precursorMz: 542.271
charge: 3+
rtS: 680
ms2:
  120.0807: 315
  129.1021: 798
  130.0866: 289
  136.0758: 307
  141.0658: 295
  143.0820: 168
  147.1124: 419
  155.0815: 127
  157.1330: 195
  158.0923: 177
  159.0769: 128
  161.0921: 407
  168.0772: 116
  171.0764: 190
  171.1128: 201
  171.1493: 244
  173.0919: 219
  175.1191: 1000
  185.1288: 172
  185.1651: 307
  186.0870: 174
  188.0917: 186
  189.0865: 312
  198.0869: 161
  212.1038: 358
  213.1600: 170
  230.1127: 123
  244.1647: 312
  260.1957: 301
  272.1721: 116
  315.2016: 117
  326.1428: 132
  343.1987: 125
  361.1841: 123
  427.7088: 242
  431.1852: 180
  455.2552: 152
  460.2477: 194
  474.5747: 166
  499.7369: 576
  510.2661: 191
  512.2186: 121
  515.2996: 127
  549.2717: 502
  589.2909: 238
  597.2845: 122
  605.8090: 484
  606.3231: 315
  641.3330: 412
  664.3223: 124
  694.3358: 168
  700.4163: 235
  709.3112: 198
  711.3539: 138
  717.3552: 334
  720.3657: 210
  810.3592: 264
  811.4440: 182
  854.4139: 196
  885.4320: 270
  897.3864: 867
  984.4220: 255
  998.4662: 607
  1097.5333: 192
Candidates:
- GGAGTALVGSHQEVADR (firm, 99%)
Chemical formula: C66H109N23O25 | Theoretical neutral mass: 1623.7965 Da | Share of listed intensity explained: 40% | Cleavages seen: 11 of 16 | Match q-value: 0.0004 | Observed mass: 1623.791 Da | Order not fixed by the main ion series: G1-A3, G4-T5, G9-S10, A15-D16
Assigned peaks: 158.0923 -> a3; 168.0772 -> b3-H2O; 175.1191 -> y1; 186.0870 -> b3; 212.1038 -> int(AGT-H2O); 230.1127 -> int(AGT); 326.1428 -> b5-H2O; 343.1987 -> int(GTAL); 361.1841 -> y3; 427.7088 -> y7^2; 460.2477 -> y4; 499.7369 -> y9^2; 510.2661 -> b7-H2O; 549.2717 -> y10^2; 589.2909 -> y5; 605.8090 -> y11^2; 641.3330 -> y12^2; 711.3539 -> y14-H2O^2; 717.3552 -> y6; 720.3657 -> y14^2; 854.4139 -> y7; 998.4662 -> y9; 1097.5333 -> y10

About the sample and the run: The enzyme used for digestion was trypsin. The mass spectrometer used was Q Exactive HF, with HCD as the fragmentation method.